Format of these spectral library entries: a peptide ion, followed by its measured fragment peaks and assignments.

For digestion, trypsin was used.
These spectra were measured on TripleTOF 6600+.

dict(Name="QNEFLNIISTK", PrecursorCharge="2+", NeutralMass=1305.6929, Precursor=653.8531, productMz=[130.07, 136.08, 147.11, 155.08, 159.09, 173.13, 201.12, 221.09, 226.08, 243.11, 272.17, 335.19, 341.02, 355.07, 355.12, 364.20, 372.14, 389.14, 448.27, 502.19, 549.02, 561.37, 591.29, 591.62, 636.37, 644.85, 675.40, 712.38, 727.39, 773.42, 788.48, 814.39, 842.41, 857.97, 858.47, 872.50, 878.43, 911.52, 927.49, 928.44, 931.46, 935.56, 936.52, 955.49, 1023.46, 1023.53, 1029.44, 1064.61, 1106.58, 1178.62, 1305.71, 1470.81, 1544.83], height=[6, 16, 6, 6, 23, 6, 10, 6, 13, 6, 10, 23, 10, 59, 23, 16, 13, 10, 23, 23, 11, 10, 13, 10, 10, 100, 39, 13, 53, 8, 39, 10, 26, 10, 29, 13, 10, 7, 6, 6, 6, 33, 7, 6, 3, 3, 6, 23, 6, 23, 39, 3, 24], annotation=["", "", "y1", "", "", "int(IS-CO)", "int(IS)", "", "b2-NH3", "b2", "", "y3", "", "", "b3-NH3", "", "", "", "", "b4-NH3", "", "y5", "", "", "", "parent-H2O 2+", "y6", "", "", "", "y7", "", "b7-NH3", "", "", "", "", "", "", "", "", "y8", "", "b8-NH3", "", "", "", "y9", "", "", "", "", ""])
Probability: 0.99

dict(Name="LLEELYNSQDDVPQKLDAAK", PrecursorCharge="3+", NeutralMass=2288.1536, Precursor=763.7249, productMz=[129.10, 136.08, 147.11, 199.18, 215.14, 218.15, 227.18, 228.18, 243.13, 259.09, 278.11, 289.19, 354.17, 354.22, 356.22, 357.22, 372.18, 400.18, 404.21, 436.26, 457.26, 467.25, 485.26, 517.30, 560.20, 570.35, 598.34, 603.30, 645.40, 648.33, 653.36, 656.34, 664.35, 723.26, 724.40, 761.42, 773.44, 805.31, 822.34, 852.50, 870.51, 903.96, 968.48, 969.57, 1033.01, 1084.60, 1094.44, 1193.50, 1199.63, 1320.61, 1327.70, 1403.65, 1414.72, 1414.73, 1528.77, 1673.81, 1691.83, 1804.91, 1915.93, 1933.95, 2026.97, 2044.99, 2062.99, 2176.08], height=[4, 9, 4, 76, 5, 8, 49, 5, 9, 18, 4, 11, 5, 3, 19, 5, 20, 3, 6, 4, 5, 4, 35, 11, 5, 10, 13, 4, 5, 4, 5, 4, 5, 4, 8, 6, 4, 5, 4, 5, 77, 5, 7, 14, 21, 16, 7, 5, 11, 4, 7, 4, 15, 12, 38, 11, 63, 40, 18, 32, 4, 16, 100, 11], annotation=["y1-H2O", "imm Y", "y1", "a2", "int(LE-CO)", "y2", "b2", "", "int(LE)", "", "int(YN)", "y3", "int(LEE-H2O)", "int(PQK)", "b3", "", "int(LEE)", "", "y4", "", "a4", "b4-H2O", "b4", "y5", "", "a5", "b5", "", "y6", "", "int(PQKLDA)", "", "y12 2+", "", "", "b6", "y7", "", "", "y8-H2O", "y8", "", "", "y9", "", "y10", "", "", "y11", "b11", "y12", "", "y13", "", "y14", "y15-H2O", "y15", "y16", "y17-H2O", "y17", "", "y18-H2O", "y18", "y19"])
Probability: 0.99